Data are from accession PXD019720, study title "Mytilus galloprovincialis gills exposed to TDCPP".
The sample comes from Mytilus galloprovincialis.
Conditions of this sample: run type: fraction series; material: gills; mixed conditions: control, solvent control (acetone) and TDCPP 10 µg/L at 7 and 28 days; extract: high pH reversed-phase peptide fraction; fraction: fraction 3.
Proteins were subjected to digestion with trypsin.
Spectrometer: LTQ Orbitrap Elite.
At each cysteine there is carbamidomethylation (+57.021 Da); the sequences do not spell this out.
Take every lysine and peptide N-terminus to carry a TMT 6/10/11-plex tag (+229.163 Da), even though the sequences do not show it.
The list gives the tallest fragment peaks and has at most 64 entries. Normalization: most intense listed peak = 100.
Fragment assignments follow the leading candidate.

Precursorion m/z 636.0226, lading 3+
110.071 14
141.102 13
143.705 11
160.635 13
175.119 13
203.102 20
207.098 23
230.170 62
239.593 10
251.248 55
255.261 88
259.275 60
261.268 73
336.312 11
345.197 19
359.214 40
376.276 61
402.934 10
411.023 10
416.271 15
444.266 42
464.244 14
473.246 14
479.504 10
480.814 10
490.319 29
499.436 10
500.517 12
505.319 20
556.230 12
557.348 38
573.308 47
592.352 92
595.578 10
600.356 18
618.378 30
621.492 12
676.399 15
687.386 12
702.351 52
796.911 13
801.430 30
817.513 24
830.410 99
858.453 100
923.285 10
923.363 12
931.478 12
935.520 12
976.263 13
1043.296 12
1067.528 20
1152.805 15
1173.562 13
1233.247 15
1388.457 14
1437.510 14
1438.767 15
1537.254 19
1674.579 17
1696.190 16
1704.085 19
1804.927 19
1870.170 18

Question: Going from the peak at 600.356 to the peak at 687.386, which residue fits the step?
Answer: The observed gap, 87.030, agrees with the residue mass of serine (S), 87.032.

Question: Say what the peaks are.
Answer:
376.276: y1
505.319: y2
592.352: y3
935.520: y6
359.214: b1
600.356: b3
687.386: b4
801.430: b6
858.453: b7
230.170: tag ion

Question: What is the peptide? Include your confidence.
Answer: EIQSGGGLETLSEK
Probability: 0.99

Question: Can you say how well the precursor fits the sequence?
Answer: By calculation the m/z is 636.0226, which means an error of -0.1 ppm.

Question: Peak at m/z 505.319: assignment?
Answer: The peak at m/z 505.319 comes from y2, that is, the last 2 residues (EK), charge 1+.

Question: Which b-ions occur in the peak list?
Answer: b1, b3, b4, b6 and b7.

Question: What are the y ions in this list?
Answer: y1, y2, y3 and y6.